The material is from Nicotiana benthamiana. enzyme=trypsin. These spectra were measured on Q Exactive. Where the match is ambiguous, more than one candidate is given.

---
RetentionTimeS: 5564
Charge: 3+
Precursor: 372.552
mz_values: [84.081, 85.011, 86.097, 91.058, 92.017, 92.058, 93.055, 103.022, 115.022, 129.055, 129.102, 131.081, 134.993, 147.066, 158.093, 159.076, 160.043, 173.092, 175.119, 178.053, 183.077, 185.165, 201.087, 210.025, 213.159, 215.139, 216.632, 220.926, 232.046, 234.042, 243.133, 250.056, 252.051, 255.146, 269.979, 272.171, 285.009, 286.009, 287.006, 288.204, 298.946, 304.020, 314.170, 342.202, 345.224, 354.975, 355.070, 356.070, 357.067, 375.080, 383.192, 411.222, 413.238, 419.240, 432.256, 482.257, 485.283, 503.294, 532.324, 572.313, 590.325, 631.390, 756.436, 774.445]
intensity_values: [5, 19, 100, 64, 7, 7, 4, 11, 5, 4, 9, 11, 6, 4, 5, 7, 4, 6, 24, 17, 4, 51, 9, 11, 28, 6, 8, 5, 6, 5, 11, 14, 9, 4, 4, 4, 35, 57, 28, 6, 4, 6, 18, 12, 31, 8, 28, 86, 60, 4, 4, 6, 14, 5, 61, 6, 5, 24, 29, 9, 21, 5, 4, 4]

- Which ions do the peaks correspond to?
  175.119 (y1 +R), 288.204 (y2 +L), 345.224 (y3 +G), 432.256 (y4 +S), 216.632 (y4++), 503.294 (y5 +A), 590.325 (y6 +S), 774.445 (y8 +AL), 213.159 (b2 +VL), 342.202 (b3 +E), 413.238 (b4 +A), 158.093 (y1-NH3), 485.283 (y5-H2O), 572.313 (y6-H2O), 756.436 (y8-H2O), 185.165 (a2), 314.170 (int(LEA)), 86.097 (imm. L/I)

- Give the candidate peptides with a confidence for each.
  VLEALSASGLR 99%

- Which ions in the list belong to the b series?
  b2, b3 and b4.